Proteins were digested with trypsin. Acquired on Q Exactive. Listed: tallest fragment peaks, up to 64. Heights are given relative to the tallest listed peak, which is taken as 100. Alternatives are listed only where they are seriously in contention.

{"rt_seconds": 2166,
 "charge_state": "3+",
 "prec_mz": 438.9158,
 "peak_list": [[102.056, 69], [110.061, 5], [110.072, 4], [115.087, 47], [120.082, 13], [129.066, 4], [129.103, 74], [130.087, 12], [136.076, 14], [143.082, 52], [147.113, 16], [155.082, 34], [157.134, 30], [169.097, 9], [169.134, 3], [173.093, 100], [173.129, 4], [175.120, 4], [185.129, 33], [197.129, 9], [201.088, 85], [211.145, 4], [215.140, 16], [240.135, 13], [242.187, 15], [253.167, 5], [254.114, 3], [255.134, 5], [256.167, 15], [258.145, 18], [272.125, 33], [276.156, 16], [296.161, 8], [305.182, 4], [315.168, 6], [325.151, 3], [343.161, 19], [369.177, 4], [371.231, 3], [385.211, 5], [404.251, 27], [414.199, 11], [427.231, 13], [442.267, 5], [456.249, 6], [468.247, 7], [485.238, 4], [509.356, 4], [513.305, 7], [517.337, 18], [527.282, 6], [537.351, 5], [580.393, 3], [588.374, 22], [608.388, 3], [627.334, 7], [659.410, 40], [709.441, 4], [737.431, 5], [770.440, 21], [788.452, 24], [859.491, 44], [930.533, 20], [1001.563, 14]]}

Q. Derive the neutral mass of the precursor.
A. Multiplying (m/z − 1.00728) by 3 gives a neutral mass of 1313.726 Da.

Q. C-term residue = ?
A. K, lysine.

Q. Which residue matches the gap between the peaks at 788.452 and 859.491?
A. Observed difference: 71.039. Matching residue: alanine (A). Residue mass: 71.037.

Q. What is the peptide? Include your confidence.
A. AEIAAAEAALKEK
Estimated probability: 99%

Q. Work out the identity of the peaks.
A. 147.113 y1 | 276.156 y2 | 404.251 y3 | 517.337 y4 | 588.374 y5 | 659.410 y6 | 788.452 y7 | 859.491 y8 | 930.533 y9 | 1001.563 y10 | 201.088 b2 | 385.211 b4 | 456.249 b5 | 527.282 b6 | 129.103 y1-H2O | 130.087 y1-NH3 | 258.145 y2-H2O | 770.440 y7-H2O | 296.161 b3-H2O | 173.093 a2 | 115.087 internal AA-CO | 143.082 internal AA | 157.134 internal IA-CO | 185.129 internal IA | 242.187 internal LK | 254.114 internal AAE-H2O | 256.167 internal IAA | 272.125 internal AAE | 343.161 internal AAAE | 371.231 internal LKE | 442.267 internal ALKE | 102.056 imm(E)